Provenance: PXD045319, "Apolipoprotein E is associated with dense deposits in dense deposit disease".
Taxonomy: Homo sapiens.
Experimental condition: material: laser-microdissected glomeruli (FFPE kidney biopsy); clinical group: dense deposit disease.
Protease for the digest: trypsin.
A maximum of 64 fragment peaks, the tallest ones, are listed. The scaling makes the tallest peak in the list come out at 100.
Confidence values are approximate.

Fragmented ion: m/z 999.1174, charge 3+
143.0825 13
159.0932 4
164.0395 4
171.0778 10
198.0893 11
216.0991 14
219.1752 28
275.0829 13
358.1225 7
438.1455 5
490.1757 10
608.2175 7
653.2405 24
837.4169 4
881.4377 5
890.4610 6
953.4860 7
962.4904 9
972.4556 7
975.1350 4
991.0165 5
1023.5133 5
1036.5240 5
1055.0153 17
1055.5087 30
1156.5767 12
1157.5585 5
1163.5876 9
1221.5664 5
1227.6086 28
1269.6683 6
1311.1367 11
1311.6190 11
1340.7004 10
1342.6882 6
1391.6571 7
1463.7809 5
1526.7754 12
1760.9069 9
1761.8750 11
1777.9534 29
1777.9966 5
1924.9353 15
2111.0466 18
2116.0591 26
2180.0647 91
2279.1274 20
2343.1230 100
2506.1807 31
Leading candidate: (+57.02)-GTC(+57.02)NYYANAYSFWLATIERSEM(+15.99)FK
Reliability: 40%
Neutral mass: 2994.330 Da
Peak labels:
y8	1055.5087
y9	1156.5767
y10	1227.6086
y11	1340.7004
y12	1526.7754
y13^2	837.4169
y14	1760.9069
y15^2	962.4904
y17^2	1055.0153
y18	2180.0647
y19	2343.1230
y20	2506.1807
b2	216.0991
b4	490.1757
b5	653.2405
y15-H2O^2	953.4860
y18-CH4SO	2116.0591
y19-CH4SO	2279.1274
b2-H2O	198.0893
b3-H2O	358.1225
internal-C(+57.02)N	275.0829
internal-C(+57.02)NY	438.1455
imm W	159.0932